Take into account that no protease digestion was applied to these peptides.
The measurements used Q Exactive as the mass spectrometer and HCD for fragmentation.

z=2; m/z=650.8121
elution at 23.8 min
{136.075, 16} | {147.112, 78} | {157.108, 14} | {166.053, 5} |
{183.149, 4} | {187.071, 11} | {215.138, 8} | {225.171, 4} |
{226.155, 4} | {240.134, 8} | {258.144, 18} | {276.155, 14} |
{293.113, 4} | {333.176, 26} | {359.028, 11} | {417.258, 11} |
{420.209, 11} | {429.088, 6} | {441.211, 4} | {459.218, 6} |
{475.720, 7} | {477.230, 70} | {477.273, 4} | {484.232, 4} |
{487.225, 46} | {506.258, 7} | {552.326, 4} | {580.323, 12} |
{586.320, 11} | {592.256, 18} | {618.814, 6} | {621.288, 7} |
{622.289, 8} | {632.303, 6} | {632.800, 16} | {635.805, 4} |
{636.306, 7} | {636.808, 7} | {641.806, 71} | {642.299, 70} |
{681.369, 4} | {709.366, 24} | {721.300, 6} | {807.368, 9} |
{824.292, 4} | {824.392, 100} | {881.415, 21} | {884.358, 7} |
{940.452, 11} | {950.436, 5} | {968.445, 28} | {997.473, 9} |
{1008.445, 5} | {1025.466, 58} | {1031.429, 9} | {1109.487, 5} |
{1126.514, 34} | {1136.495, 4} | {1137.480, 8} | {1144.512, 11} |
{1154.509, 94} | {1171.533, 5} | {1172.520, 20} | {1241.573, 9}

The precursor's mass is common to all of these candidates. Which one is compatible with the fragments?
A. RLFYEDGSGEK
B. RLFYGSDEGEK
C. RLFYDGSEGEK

Answer: A

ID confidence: 99%
Ions assigned:
136.075  imm Y
147.112  y1+
187.071  GE internal
258.144  y2-H2O+
276.155  y2+
293.113  YE internal
333.176  y3+
417.258  b3+
420.209  y4+
441.211  b7++
459.218  y5-H2O+
475.720  b8-H2O++
477.230  y5+
552.326  a4+
580.323  b4+
592.256  y6+
641.806  precursor-H2O++
642.299  precursor-NH3++
681.369  a5+
709.366  b5+
721.300  y7+
807.368  b6-NH3+
824.392  b6+
881.415  b7+
884.358  y8+
940.452  a8+
950.436  b8-H2O+
968.445  b8+
997.473  a9+
1008.445  b9-NH3+
1025.466  b9+
1031.429  y9+
1126.514  a10+
1136.495  b10-H2O+
1137.480  b10-NH3+
1144.512  y10+
1154.509  b10+